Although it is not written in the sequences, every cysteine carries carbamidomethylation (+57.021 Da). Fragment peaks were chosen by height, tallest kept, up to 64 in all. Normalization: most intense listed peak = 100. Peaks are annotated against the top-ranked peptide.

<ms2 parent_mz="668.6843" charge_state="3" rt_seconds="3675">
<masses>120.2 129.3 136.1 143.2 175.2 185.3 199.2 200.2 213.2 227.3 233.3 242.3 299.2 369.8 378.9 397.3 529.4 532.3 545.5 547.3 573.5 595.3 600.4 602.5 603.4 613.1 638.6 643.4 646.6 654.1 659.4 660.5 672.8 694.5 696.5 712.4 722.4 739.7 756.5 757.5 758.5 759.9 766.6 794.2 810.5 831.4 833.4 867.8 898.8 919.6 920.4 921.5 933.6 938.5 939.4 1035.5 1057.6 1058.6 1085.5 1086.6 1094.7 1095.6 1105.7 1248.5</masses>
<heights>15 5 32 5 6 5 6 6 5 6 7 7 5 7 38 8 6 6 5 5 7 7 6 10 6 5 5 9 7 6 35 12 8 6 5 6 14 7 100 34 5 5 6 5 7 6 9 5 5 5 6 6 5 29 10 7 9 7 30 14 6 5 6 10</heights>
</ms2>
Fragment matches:
- 756.5: y7
- 378.9: y7(2+)
- 659.4: y6
- 757.5: y7+i
- 136.1: Imm-Y
- 1085.5: b9
- 938.5: b8
- 120.2: Imm-F
- 722.4: b6
- 1086.6: b9+i
- 660.5: y6+i
- 602.5: y5
- 1248.5: b10
- 939.4: b8+i
- 595.3: a5
- 199.2: a2
- 227.3: b2
- 920.4: b8-18
- 175.2: y1
- 919.6: y8
- 759.9: y13(2+)
Sequence: LLVCHVTDFYPGSIQVR
Confidence: 99%
Calculated mass: 2003.0299 Da
Intensity explained: 62%
Cleavages seen: 9 of 16
Precursor neutral mass: 2003.031 Da
Specificity: one end was not made by the enzyme
Order not shown by the fragments: V3-C4, H5-V6, T7-D8, S13-V16

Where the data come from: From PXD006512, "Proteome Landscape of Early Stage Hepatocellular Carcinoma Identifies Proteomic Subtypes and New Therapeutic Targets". The sample was taken from Homo sapiens. Proteomic profiling of tumor and paired non-tumor liver tissues from patients with early-stage hepatocellular carcinoma, used to define proteomic subtypes with different clinical outcomes and candidate therapeutic targets. Each sample was pre-fractionated and analysed label-free. The digesting enzyme was trypsin. Acquisition: HCD on Orbitrap Fusion. MS2 resolution: low (0.5 m/z tolerance).